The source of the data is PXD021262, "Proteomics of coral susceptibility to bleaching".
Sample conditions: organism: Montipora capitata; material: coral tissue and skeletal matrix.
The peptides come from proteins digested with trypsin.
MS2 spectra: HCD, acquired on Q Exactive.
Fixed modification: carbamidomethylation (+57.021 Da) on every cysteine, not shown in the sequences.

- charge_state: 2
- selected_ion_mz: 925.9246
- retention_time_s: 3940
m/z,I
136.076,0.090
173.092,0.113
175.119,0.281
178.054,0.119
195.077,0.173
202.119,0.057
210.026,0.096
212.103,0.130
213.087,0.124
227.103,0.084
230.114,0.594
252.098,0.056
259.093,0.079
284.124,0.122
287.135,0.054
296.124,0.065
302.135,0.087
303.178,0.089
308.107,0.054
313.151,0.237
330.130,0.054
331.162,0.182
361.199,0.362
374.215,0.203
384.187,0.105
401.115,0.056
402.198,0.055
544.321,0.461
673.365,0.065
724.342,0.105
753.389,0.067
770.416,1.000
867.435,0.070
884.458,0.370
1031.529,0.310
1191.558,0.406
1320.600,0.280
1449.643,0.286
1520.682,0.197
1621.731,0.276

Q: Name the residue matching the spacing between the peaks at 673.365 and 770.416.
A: The separation is 97.051, consistent with proline (P) at residue mass 97.053.

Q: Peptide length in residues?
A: The peptide has 16 residues.

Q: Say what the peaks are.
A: 175.12 is y1; 303.18 is y2; 374.22 is y3; 544.32 is y5; 673.37 is y6; 770.42 is y7; 884.46 is y8; 1031.53 is y9; 1191.56 is y10; 1320.60 is y11; 1449.64 is y12; 1520.68 is y13; 1621.73 is y14; 230.11 is b2; 331.16 is b3; 402.20 is b4; 753.39 is y7-NH3; 867.44 is y8-NH3; 212.10 is b2-H2O; 213.09 is b2-NH3; 313.15 is b3-H2O; 384.19 is b4-H2O; 202.12 is a2; 173.09 is internal TA; 227.10 is internal PE; 259.09 is internal EE; 284.12 is internal PEG; 302.14 is internal TAE; 308.11 is internal CF; 330.13 is internal AEE

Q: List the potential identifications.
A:
  TQTAEECFNPEGLAQR (0.99)

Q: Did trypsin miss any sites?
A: No missed cleavages.

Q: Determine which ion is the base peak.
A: The annotation at m/z 770.416 is y7, which stands for the last 7 residues (PEGLAQR), charge 1+.